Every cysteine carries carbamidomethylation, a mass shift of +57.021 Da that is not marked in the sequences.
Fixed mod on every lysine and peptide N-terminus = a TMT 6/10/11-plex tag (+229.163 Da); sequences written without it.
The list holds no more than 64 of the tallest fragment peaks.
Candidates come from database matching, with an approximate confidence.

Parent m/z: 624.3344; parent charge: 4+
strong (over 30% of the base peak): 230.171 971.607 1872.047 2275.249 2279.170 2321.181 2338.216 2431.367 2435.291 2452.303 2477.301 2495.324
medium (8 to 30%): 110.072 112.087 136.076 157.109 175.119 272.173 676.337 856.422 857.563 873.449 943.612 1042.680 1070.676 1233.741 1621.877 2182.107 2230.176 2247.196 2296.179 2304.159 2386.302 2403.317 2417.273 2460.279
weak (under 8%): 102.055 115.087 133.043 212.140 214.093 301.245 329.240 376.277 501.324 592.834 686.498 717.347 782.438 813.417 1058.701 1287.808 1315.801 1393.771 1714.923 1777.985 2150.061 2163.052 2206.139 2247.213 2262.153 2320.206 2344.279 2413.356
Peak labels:
175.119,y1
272.173,y2
717.347,y5
873.449,y6
329.240,b1
686.498,b2
857.563,b4
971.607,b5
1070.676,b6
1233.741,b7
1393.771,b8
1621.877,b10
1777.985,b11
2320.206,b15
157.109,y1-18
856.422,y6-17
2206.139,b14-17
301.245,a1
943.612,a5
1042.680,a6
102.055,immonium E
112.087,immonium R-17
133.043,immonium C(cam)
136.076,immonium Y
230.171,tag ion
Top candidate: VKGNNVYCLDRECRPR
Confidence in the match: 99%
Monoisotopic mass: 2493.3099 Da
Intensity explained: 26%
From protein: Coatomer subunit alpha (COPA, P53621)
Residues: 573-588
Neutral mass: 2493.308 Da
Order not fixed by the main ion series: G3-N4, L9-D10, E12-R14

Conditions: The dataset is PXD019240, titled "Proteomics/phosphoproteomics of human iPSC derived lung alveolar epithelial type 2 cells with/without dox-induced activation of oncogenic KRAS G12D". Taxon: Homo sapiens. Conditions of this sample: strain: iPSC line with NKX2-1 GFP and SFTPC tdTomato reporters; material: iPSC-derived alveolar epithelial type 2 cells; genotype: doxycycline-inducible KRAS G12D in AAVS1; extract: whole proteome; tmt mix: doxycycline vs vehicle. Digestion enzyme: trypsin. Data were collected on Q Exactive HF-X. Processing: isotope clusters collapsed and converted to charge 1; other peaks left as measured.